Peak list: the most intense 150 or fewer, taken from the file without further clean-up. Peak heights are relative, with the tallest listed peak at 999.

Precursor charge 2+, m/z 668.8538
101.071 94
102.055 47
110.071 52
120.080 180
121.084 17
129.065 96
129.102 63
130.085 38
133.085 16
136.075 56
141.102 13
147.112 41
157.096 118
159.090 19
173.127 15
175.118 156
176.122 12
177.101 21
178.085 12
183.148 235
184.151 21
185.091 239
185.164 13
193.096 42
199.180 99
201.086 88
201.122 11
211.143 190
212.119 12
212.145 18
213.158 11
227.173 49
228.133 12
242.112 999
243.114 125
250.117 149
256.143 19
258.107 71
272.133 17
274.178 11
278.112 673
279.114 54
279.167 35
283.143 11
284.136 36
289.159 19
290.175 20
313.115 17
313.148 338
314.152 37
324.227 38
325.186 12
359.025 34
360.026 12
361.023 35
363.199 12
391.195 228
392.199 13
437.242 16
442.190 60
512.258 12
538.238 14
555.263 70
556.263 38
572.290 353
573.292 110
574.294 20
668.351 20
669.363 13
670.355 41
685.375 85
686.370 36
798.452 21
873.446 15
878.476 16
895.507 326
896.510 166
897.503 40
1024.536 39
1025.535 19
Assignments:
| m/z | ion |
|---|---|
| 175.12 | y1 |
| 289.16 | y2 |
| 572.29 | y4 |
| 685.38 | y5 |
| 798.45 | y6 |
| 895.51 | y7 |
| 185.09 | b2 |
| 242.11 | b3 |
| 313.15 | b4 |
| 442.19 | b5 |
| 272.13 | y2-NH3 |
| 555.26 | y4-NH3 |
| 878.48 | y7-NH3 |
| 157.10 | a2 |
| 101.07 | int GA-CO |
| 129.07 | int GA |
| 183.15 | int PL-CO |
| 199.18 | int LL-CO |
| 201.09 | int AE |
| 211.14 | int PL |
| 227.17 | int LL |
| 228.13 | int VGA |
| 256.14 | int PW-CO |
| 258.11 | int GAE |
| 284.14 | int PW |
| 324.23 | int PLL |
| 102.06 | E immonium |
| 159.09 | W immonium |
| 176.12 | y1 13C |
| 184.15 | int PL-CO 13C |
| 212.15 | int PL 13C |
| 243.11 | b3 13C |
| 314.15 | b4 13C |
| 556.26 | y4-NH3 13C |
| 573.29 | y4 13C |
| 574.29 | y4 13C2 |
| 896.51 | y7 13C |
Rank 1: [Formyl]-GVGAEPLLPWNR - strong
Modified residues: formylation on the N-terminus; Molecular formula: C61H93N17O17; Monoisotopic mass: 1335.6935 Da; Bonds covered: 9 of 11; Residues whose order the peaks leave open: G1-V2, P9-W10

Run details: Digested with trypsin. Fragment spectra were generated by HCD and measured on Q Exactive HF.